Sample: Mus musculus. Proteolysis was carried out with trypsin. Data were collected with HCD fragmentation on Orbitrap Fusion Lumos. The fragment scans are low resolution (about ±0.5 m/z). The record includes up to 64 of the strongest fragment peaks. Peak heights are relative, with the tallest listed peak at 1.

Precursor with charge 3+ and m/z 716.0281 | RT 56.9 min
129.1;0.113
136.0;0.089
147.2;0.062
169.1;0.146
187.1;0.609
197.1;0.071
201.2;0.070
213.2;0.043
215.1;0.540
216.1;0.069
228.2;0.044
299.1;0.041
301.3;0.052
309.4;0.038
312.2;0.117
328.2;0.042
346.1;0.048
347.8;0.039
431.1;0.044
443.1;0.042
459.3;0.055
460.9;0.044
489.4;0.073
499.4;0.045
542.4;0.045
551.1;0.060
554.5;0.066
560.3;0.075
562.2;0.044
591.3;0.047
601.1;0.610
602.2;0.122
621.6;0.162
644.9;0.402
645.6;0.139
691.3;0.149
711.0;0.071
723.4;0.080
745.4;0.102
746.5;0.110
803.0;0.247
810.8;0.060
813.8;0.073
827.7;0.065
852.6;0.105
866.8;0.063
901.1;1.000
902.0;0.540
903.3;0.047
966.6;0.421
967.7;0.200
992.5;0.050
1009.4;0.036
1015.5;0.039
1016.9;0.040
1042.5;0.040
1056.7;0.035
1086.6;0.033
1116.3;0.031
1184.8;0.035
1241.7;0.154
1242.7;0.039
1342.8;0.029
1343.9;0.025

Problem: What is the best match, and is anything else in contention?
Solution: DVMPVDFTPKDNVHGLAYK
Confidence: firm, 99%

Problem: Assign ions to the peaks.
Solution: 147.2 is y1, 551.1 is y5, 1241.7 is y11, 621.6 is y11(2+), 1342.8 is y12, 745.4 is y13(2+), 803.0 is y14(2+), 852.6 is y15(2+), 901.1 is y16(2+), 601.1 is y16(3+), 966.6 is y17(2+), 644.9 is y17(3+), 215.1 is b2, 346.1 is b3, 443.1 is b4, 542.4 is b5, 129.1 is y1-18, 197.1 is b2-18, 328.2 is b3-18, 187.1 is a2, 136.0 is Imm-Y, 1242.7 is y11 iso1, 1343.9 is y12 iso1